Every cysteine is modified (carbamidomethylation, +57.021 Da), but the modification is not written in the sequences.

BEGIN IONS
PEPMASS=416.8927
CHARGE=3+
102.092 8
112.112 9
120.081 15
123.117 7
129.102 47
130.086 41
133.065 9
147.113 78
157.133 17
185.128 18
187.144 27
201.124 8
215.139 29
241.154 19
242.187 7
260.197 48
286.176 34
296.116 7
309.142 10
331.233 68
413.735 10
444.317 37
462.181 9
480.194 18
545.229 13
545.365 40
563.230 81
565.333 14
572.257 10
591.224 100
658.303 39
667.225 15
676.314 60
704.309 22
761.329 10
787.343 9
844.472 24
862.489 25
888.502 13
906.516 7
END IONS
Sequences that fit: {"VVSSEDSTALLK": "99%"}
PTMs: none; Formula: C53H93N13O21; Monoisotopic mass: 1247.6609 Da; Precursor error: -3.7 ppm; Share of listed intensity explained: 42%; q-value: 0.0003; Protein: protein-tyrosine-phosphatase (ptprdb, A0A8M9Q0T4); Position in protein: 836-847; Precursor neutral mass: 1247.656 Da; Termini: one end was not made by the enzyme
Peak assignments: 129.102 y1-H2O+, 130.086 y1-NH3+, 147.113 y1+, 187.144 y3++, 242.187 y2-H2O+, 260.197 y2+, 286.176 b3+, 444.317 y4+, 545.365 y5+, 676.314 a7+, 704.309 b7+, 787.343 b8-H2O+

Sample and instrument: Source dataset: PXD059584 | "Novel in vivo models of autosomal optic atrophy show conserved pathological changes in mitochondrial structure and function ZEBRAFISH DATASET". Sample: Danio rerio. Recorded for this sample: material: larval heads. Protease for the digest: trypsin. Data acquired on Q Exactive. Note that fragments of known charge are reported as if singly charged.